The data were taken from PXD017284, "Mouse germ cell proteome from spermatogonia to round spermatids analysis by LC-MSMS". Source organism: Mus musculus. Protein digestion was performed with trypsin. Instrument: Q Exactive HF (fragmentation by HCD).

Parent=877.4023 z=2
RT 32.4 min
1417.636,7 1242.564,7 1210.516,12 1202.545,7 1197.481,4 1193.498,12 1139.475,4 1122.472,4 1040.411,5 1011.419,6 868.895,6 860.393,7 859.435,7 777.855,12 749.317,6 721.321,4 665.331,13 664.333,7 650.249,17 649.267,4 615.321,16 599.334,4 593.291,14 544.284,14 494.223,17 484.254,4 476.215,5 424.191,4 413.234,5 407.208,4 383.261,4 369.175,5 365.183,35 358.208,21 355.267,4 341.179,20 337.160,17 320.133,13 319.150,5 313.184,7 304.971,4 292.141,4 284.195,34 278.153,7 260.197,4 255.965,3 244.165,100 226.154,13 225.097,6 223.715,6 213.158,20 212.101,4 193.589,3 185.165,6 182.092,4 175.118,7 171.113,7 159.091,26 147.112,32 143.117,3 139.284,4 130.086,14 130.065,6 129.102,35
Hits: {"QAHSQDVNC(cam)VAWNPK": 0.99}
Mods: carbamidomethylation on C9
Chemical formula: C74H112N24O24S
Monoisotopic mass: 1752.8002 Da
Precursor mass error: -5.8 ppm
Protein: Probable cytosolic iron-sulfur protein assembly protein CIAO1 (Ciao1, Q99KN2)
Position in protein: 300-314
Neutral mass: 1752.790 Da
Residues the ladder does not order: Q1-A2, D6-C9
Labelled peaks: 129.10 (y(1)-H2O), 130.09 (y(1)-NH3), 143.12 (internal-VA-CO), 147.11 (y(1)), 159.09 (imm W), 171.11 (internal-VA), 182.09 (b(2)-H2O), 212.10 (internal-NP), 225.10 (internal-HS), 226.15 (y(2)-H2O), 244.17 (y(2)), 319.15 (b(3)-H2O), 320.13 (b(3)-NH3), 337.16 (b(3)), 341.18 (y(3)-NH3), 358.21 (y(3)), 424.19 (b(4)), 544.28 (y(4)), 615.32 (y(5)), 649.27 (b(6)-H2O), 650.25 (b(6)-NH3), 749.32 (b(7)-NH3), 777.86 (y(13) 2+), 868.90 (parent-NH3 2+), 1040.41 (b(9)), 1122.47 (b(10)-NH3), 1139.48 (b(10)), 1193.50 (b(11)-NH3), 1202.55 (y(10)), 1210.52 (b(11)), 1417.64 (y(12))